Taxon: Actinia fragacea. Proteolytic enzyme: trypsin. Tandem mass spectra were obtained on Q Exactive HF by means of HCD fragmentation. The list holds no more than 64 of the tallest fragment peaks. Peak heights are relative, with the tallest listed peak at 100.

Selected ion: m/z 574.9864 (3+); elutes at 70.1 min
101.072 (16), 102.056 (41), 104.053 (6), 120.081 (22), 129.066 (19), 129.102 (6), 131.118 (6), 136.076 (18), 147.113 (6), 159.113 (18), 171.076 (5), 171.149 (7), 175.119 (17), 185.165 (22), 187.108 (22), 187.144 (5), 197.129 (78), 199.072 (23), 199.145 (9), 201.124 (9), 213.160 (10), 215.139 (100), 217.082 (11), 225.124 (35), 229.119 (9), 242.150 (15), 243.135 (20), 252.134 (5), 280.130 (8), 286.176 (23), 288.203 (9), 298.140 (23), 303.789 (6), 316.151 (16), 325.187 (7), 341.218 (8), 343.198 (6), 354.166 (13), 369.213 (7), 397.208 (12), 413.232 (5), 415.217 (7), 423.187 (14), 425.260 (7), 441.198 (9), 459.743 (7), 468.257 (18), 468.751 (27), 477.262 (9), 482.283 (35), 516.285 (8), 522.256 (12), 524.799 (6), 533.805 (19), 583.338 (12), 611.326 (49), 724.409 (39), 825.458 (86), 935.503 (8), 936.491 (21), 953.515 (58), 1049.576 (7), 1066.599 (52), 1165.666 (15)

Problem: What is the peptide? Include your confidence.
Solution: EIESVVLQTLEGHLR
Estimated confidence: 99%
Also possible: none in contention

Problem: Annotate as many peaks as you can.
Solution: 215.139 [a2] | 825.458 [y7] | 953.515 [y8] | 1066.599 [y9] | 611.326 [y5] | 102.056 [a1] | 724.409 [y6] | 225.124 [b2-H2O] | 482.283 [y4] | 468.751 [y8-NH3²⁺] | 298.140 [int. ESV-H2O] | 286.176 [int. SVV] | 199.072 [int. ES-H2O] | 185.165 [int. VL-CO] | 187.108 [int. SV] | 936.491 [y8-NH3] | 243.135 [b2] | 533.805 [y9²⁺] | 468.257 [y8-H2O²⁺] | 159.113 [int. SV-CO] | 175.119 [y1] | 316.151 [int. ESV] | 101.072 [immonium Q] | 1165.666 [y10] | 242.150 [int. LQ] | 354.166 [b3-H2O] | 583.338 [y10²⁺] | 217.082 [int. ES] | 213.160 [int. VL] | 199.145 [int. VV] | 441.198 [b4-H2O] | 288.203 [y2] | 477.262 [y8²⁺] | 935.503 [y8-H2O] | 341.218 [int. VLQ] | 425.260 [y3] | 325.187 [int. LQT-H2O] | 171.149 [int. VV-CO] | 1049.576 [y9-NH3] | 415.217 [int. ESVV] | 343.198 [int. LQT] | 524.799 [y9-H2O²⁺] | 413.232 [y7²⁺]

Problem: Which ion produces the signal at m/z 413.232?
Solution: What appears at m/z 413.232 is y7²⁺, namely the last 7 residues (TLEGHLR), charge 2+.

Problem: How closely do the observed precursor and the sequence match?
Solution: With a calculated m/z of 574.9843, the error comes to +3.6 ppm.

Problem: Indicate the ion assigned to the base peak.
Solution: m/z 215.139, ion a2, the first 2 residues (EI), charge 1+, minus CO.